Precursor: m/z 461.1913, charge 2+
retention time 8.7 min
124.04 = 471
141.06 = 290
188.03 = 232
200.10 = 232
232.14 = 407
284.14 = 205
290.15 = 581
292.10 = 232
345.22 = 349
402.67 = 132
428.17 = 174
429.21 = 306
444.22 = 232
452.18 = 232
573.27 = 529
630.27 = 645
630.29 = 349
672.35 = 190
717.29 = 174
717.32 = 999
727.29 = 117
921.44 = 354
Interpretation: GM[Oxidation]SGPADDR 99%
Modified residues: oxidation on M2
Molecular formula: C34H56N12O16S
Theoretical neutral mass: 920.3658 Da
Precursor mass error: +2.4 ppm
Matched intensity: 46%
Cleavages seen: 4 of 8
Annotation:
124.04 = 471 ?
141.06 = 290 b2-CH4SO
188.03 = 232 ?
200.10 = 232 ?
232.14 = 407 ?
284.14 = 205 ?
290.15 = 581 y2
292.10 = 232 b3
345.22 = 349 ?
402.67 = 132 ?
428.17 = 174 b5-H2O
429.21 = 306 ?
444.22 = 232 ?
452.18 = 232 precursor-H2O++
573.27 = 529 y5
630.27 = 645 ?
630.29 = 349 y6
672.35 = 190 ?
717.29 = 174 ?
717.32 = 999 y7
727.29 = 117 ?
921.44 = 354 ?

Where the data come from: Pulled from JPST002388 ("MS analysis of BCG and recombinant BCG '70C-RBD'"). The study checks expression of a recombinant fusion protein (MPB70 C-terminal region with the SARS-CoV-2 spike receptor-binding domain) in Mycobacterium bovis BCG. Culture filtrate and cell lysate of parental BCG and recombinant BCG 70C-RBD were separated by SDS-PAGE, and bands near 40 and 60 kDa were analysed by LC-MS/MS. Recorded for this sample: organism: Mycobacterium bovis BCG; medium: Sauton medium; extract: SDS-PAGE gel band, in-gel trypsin digest. Protease for the digest: trypsin. MS instrument: TripleTOF 5600.